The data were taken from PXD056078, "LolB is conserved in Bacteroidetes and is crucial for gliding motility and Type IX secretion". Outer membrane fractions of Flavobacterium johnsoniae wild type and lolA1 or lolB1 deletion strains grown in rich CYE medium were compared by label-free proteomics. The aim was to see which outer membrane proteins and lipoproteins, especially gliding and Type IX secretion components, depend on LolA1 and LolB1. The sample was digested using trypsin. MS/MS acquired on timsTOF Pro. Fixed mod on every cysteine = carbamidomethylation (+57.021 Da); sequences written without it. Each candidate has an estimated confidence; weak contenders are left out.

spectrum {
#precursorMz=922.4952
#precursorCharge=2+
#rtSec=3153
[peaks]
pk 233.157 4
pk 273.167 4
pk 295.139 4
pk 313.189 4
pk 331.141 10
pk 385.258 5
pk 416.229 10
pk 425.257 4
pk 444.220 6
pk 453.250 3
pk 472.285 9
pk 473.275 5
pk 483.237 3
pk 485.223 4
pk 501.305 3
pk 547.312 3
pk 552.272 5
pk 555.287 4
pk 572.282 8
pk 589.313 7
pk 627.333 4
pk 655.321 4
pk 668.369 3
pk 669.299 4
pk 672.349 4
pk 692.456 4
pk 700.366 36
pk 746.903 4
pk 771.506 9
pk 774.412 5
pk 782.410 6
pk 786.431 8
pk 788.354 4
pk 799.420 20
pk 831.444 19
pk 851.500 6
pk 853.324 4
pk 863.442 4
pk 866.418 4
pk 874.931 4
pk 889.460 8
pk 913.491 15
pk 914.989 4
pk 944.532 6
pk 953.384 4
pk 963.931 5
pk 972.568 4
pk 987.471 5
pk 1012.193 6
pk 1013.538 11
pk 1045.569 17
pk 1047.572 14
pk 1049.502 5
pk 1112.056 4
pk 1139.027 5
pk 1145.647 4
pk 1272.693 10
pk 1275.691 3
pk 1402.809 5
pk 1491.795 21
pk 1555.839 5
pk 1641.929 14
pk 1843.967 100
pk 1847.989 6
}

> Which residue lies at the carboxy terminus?
R, arginine.

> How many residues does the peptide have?
A total of 18 residues.

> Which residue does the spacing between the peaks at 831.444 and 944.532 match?
Taking the difference yields 113.088, in agreement with leucine or isoleucine (L/I), residue mass 113.084.

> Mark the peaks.
385.258 [y3]; 472.285 [y4]; 831.444 [y7]; 944.532 [y8]; 1045.569 [y9]; 1272.693 [y11]; 1641.929 [y16]; 331.141 [b4]; 444.220 [b5]; 572.282 [b7]; 799.420 [b9]; 1013.538 [b11]; 483.237 [b6-18]; 416.229 [a5]; 913.491 [precursor-18(2+)]; 1843.967 [precursor]

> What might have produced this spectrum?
{"MAAGLGAQVTIMDLSLPR": "secure"}